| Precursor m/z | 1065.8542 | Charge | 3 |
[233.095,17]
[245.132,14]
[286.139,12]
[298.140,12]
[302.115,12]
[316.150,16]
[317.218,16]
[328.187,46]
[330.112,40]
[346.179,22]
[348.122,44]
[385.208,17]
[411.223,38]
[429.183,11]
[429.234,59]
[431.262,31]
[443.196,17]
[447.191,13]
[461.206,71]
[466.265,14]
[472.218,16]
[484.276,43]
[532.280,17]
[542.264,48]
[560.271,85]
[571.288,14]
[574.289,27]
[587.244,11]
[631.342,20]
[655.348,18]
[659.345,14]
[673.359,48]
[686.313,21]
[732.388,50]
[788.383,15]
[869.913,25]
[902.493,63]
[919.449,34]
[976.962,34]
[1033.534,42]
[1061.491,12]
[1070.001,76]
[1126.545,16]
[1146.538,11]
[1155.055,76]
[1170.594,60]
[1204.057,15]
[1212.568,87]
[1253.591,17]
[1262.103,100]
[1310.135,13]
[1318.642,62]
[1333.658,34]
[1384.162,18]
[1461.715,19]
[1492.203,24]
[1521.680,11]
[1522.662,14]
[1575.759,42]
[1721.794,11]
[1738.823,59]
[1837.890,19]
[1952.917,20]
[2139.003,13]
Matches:
* LVDTMIVDGLWDVYNQYHMGITAENVAK (uncertain, 50%)
* LVDTMLVDGLWDVYNQYHMGITAENVAK (uncertain, 50%)
These differ only by I and L, which have the same mass.
Measured neutral mass: 3194.541 Da
Matched peaks for the leading candidate:
[233.095,17] "internal TM"
[245.132,14] "internal MI"
[286.139,12] "internal DGL"
[298.140,12] "internal VDT-H2O"
[302.115,12] "internal WD"
[316.150,16] "internal VDT"
[317.218,16] "y3"
[328.187,46] "b3"
[330.112,40] "internal DTM-H2O"
[346.179,22] "internal TMI"
[348.122,44] "internal DTM"
[385.208,17] "internal IVDG"
[411.223,38] "b4-H2O"
[429.183,11] "?"
[429.234,59] "b4"
[431.262,31] "y4"
[443.196,17] "?"
[447.191,13] "internal VDTM"
[461.206,71] "internal DTMI"
[466.265,14] "?"
[472.218,16] "internal DGLW"
[484.276,43] "?"
[532.280,17] "a5"
[542.264,48] "b5-H2O"
[560.271,85] "b5"
[571.288,14] "?"
[574.289,27] "?"
[587.244,11] "?"
[631.342,20] "y6"
[655.348,18] "b6-H2O"
[659.345,14] "?"
[673.359,48] "b6"
[686.313,21] "?"
[732.388,50] "y7"
[788.383,15] "y14++"
[869.913,25] "y15++"
[902.493,63] "y9"
[919.449,34] "y16++"
[976.962,34] "y17++"
[1033.534,42] "y10"
[1061.491,12] "y18-NH3++"
[1070.001,76] "y18++"
[1126.545,16] "y19++"
[1146.538,11] "y20-NH3++"
[1155.055,76] "y20++"
[1170.594,60] "y11"
[1204.057,15] "y21-NH3++"
[1212.568,87] "y21++"
[1253.591,17] "y22-NH3++"
[1262.103,100] "y22++"
[1310.135,13] "?"
[1318.642,62] "?"
[1333.658,34] "y12"
[1384.162,18] "y24++"
[1461.715,19] "y13"
[1492.203,24] "y26++"
[1521.680,11] "?"
[1522.662,14] "?"
[1575.759,42] "y14"
[1721.794,11] "y15-NH3"
[1738.823,59] "y15"
[1837.890,19] "y16"
[1952.917,20] "y17"
[2139.003,13] "y18"

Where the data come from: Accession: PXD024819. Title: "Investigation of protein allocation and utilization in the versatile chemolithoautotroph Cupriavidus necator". Sample from Cupriavidus necator H16. Sample details: strain: H16 (DSM 428); genome: GCA_000009285.2; material: whole cells; setting: chemostat steady state; medium: minimal medium, ammonium limitation (fructose carbon source); dilution rate: 0.20 per hour. Protein digestion was performed with trypsin. MS instrument: Q Exactive HF | fragmentation: HCD.